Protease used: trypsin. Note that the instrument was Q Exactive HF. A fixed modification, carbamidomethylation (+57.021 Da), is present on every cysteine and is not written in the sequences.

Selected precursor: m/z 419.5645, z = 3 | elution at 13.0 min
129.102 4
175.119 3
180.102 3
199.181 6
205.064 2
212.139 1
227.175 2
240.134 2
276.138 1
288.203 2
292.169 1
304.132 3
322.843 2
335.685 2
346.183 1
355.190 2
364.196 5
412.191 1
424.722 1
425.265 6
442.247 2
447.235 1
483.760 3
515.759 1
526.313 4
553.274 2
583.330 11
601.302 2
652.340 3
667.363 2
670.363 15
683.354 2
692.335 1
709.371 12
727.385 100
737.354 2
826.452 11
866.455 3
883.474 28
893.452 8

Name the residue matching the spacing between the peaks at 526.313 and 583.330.
For a gap of 57.017, the match is glycine (G), with residue mass 57.021.

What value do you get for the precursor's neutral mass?
Subtract 1.00728 from the m/z and multiply the result by 3: 1255.672 Da.

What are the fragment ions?
y1: 175.119
a2: 199.181
internal M(ox)G: 205.064
b2: 227.175
y2: 288.203
y5(2+): 292.169
internal M(ox)GV: 304.132
y6(2+): 335.685
y7-H2O(2+): 355.190
y7(2+): 364.196
y3: 425.265
y10-CH4SO(2+): 483.760
y10(2+): 515.759
y4: 526.313
y5: 583.330
y6: 670.363
y7-H2O: 709.371
y7: 727.385
y8: 826.452
y9-NH3: 866.455
y9: 883.474

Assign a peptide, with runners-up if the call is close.
LLM(ox)GVGSGTHIR
Est. probability: 99%
Lower-ranked matches: nothing close